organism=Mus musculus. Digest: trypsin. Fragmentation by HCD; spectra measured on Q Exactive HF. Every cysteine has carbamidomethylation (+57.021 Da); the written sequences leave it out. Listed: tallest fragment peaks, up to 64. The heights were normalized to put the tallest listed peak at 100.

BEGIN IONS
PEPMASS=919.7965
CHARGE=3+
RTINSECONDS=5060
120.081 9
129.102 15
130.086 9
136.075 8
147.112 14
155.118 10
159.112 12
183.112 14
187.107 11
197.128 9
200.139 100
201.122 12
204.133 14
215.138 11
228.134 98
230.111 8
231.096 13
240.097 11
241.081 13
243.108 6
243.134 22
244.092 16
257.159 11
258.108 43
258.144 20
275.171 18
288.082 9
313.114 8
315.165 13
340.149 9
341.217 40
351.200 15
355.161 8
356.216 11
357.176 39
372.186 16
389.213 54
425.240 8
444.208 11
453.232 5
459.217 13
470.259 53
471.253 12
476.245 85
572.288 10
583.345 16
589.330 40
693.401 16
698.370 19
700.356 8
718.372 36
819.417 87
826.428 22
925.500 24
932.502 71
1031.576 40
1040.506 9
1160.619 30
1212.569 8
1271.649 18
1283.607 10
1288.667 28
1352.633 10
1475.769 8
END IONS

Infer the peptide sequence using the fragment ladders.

With a charge of 3+, the precursor at m/z 919.7965 amounts to 2756.368 Da as a neutral molecule.

Starting from water plus a proton (19.018), the y series reads from the C-terminus:
y1 147.112: +128.094 = K
y2 275.171: +128.059 = Q
y3 389.213: +114.042 = N
y4 476.245: +87.032 = S
y5 589.330: +113.085 = L/I
y6 718.372: +129.042 = E
y7 819.417: +101.045 = T
y8 932.502: +113.085 = L/I
y9 1031.576: +99.074 = V
y10 1160.619: +129.043 = E
y11 1288.667: +128.048 = Q
Whole peptide (MH+) minus the last y ion: 1468.71 = a gap of unknown composition

b-ion series, N-terminus onward, starting at 1.007 (a proton):
b2 228.134: +227.127 = possibly A + R, or L/I + N, or Q + V
b3 341.217: +113.083 = L/I
b4 470.259: +129.042 = E
b5 583.345: +113.086 = L/I
b6 698.370: +115.025 = D
b7 826.428: +128.058 = Q
b8 925.500: +99.072 = V
b ion 1212.569: +287.069 = a gap of unknown composition
b ion 1283.607: +71.038 = A

From b 1283.607, y 1288.667 and the neutral mass: 186.11 = possibly S + V

Reading, N- to C-terminus: [227.127]LELDQV[287.069]A[186.11]QEVLTELSNQK (unresolved stretches are given as masses). L = Leu or Ile.

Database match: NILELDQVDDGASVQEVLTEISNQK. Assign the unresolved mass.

NI weighs 227.127, for the gap of 227.127.
DDG weighs 287.075, for the gap of 287.069.
SV weighs 186.100, for the gap of 186.11.
Its calculated mass is 2756.372 Da, and the precursor gives 2756.368.

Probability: 0.99
Peak identities:
m/z 129.10: y(1)-18
m/z 130.09: y(1)-17
m/z 147.11: y(1)
m/z 159.11: internal SV-28
m/z 183.11: internal IS-18
m/z 187.11: internal SV
m/z 197.13: internal LT-18
m/z 200.14: a(2)
m/z 201.12: internal IS
m/z 215.14: internal LT
m/z 228.13: b(2)
m/z 230.11: y(4)-17^2+
m/z 231.10: internal TE
m/z 240.10: internal QE-18
m/z 243.11: internal NQ
m/z 243.13: internal LE
m/z 244.09: internal DQ
m/z 257.16: y(2)-18
m/z 258.11: internal QE
m/z 258.14: y(2)-17
m/z 275.17: y(2)
m/z 288.08: internal DDG
m/z 315.17: internal SVQ
m/z 341.22: b(3)
m/z 356.22: internal ILE
m/z 357.18: internal LDQ
m/z 372.19: y(3)-17
m/z 389.21: y(3)
m/z 444.21: internal SVQE
m/z 453.23: b(4)-17
m/z 459.22: y(4)-17
m/z 470.26: b(4)
m/z 476.25: y(4)
m/z 583.35: b(5)
m/z 589.33: y(5)
m/z 698.37: b(6)
m/z 700.36: y(6)-18
m/z 718.37: y(6)
m/z 819.42: y(7)
m/z 826.43: b(7)
m/z 925.50: b(8)
m/z 932.50: y(8)
m/z 1031.58: y(9)
m/z 1160.62: y(10)
m/z 1212.57: b(11)
m/z 1271.65: y(11)-17
m/z 1283.61: b(12)
m/z 1288.67: y(11)
m/z 1352.63: b(13)-18